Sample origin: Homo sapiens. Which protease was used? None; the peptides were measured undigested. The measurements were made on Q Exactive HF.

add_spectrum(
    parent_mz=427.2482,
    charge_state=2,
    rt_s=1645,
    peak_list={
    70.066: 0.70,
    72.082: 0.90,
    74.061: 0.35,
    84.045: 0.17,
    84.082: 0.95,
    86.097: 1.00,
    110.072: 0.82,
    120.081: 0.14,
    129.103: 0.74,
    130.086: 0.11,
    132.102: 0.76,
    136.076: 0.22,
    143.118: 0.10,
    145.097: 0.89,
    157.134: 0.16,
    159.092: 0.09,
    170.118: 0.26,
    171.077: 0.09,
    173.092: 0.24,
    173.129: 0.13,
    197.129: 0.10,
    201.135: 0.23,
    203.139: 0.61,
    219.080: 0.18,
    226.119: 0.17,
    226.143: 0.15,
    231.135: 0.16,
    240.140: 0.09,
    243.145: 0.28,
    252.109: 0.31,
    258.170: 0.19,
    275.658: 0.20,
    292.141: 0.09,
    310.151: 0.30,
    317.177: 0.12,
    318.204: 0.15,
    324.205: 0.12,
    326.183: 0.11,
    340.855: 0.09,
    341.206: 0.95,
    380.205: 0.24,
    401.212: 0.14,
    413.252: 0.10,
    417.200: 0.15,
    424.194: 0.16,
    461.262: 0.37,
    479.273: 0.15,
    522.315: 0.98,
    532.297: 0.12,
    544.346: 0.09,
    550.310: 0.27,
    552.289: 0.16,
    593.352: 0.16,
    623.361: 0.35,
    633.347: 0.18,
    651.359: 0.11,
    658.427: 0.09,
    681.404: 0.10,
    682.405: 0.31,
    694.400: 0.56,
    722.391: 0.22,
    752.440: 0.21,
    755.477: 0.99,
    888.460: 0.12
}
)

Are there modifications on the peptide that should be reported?
No modification to report.

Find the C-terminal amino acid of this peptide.
L/I, that is, leucine or isoleucine.

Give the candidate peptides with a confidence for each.
TAHNKVAL
P(correct): 0.99

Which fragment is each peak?
72.082 is immonium V, 74.061 is a1, 84.082 is immonium K-NH3, 86.097 is immonium L/I, 110.072 is immonium H, 132.102 is y1, 145.097 is a2, 173.092 is b2, 203.139 is y2, 243.145 is internal-NK, 252.109 is internal-HN, 292.141 is b3-H2O, 310.151 is b3, 317.177 is b6-H2O(2+), 326.183 is b6(2+), 341.206 is y6(2+), 380.205 is internal-HNK, 413.252 is internal-NKVA, 424.194 is b4, 479.273 is internal-HNKV, 544.346 is y5, 552.289 is b5, 623.361 is a6, 633.347 is b6-H2O, 651.359 is b6, 681.404 is y6, 694.400 is a7, 722.391 is b7, 752.440 is y7

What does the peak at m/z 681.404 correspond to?
m/z 681.404 represents y6, namely the last 6 residues (HNKVAL), charge 1+.

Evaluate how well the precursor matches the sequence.
Error +0.1 ppm vs. calculated m/z 427.2482.

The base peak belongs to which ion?
m/z 86.097 is identified as immonium L/I, representing the immonium ion of leucine or isoleucine.